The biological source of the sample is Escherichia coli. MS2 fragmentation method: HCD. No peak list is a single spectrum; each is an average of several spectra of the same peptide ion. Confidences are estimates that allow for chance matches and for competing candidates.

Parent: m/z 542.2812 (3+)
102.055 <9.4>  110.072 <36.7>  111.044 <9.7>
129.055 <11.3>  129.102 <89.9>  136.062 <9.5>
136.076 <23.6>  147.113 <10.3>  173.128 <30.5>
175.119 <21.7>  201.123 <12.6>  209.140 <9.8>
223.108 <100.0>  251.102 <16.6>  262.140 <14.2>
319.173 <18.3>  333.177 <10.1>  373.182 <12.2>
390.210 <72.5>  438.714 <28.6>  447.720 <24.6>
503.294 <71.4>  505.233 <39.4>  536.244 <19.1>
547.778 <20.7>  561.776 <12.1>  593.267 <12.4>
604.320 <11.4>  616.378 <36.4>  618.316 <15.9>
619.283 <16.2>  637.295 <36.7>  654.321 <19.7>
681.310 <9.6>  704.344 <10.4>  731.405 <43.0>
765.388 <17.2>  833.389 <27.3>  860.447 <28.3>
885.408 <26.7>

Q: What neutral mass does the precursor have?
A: Mass (neutral) 1623.822 Da, computed as (m/z − 1.00728) × 3.

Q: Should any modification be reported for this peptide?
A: The answer is no.

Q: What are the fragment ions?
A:
m/z 102.055: imm(E)
m/z 136.076: imm(Y)
m/z 175.119: y1
m/z 223.108: int. SY-CO
m/z 251.102: int. SY
m/z 319.173: y3
m/z 373.182: b3
m/z 390.210: y4
m/z 438.714: b7-H2O++
m/z 447.720: b7++
m/z 503.294: y5
m/z 505.233: b8++
m/z 536.244: b4
m/z 561.776: b9++
m/z 616.378: y6
m/z 618.316: b10++
m/z 619.283: b5-H2O
m/z 637.295: b5
m/z 731.405: y7
m/z 765.388: b6
m/z 860.447: y8

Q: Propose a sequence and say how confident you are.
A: RESYTKEDLLASGR
Certainty: 0.99

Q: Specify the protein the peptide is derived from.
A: 3-hydroxydecanoyl-[acyl-carrier-protein] dehydratase (fabA, P0A6Q3), residues 5 to 18.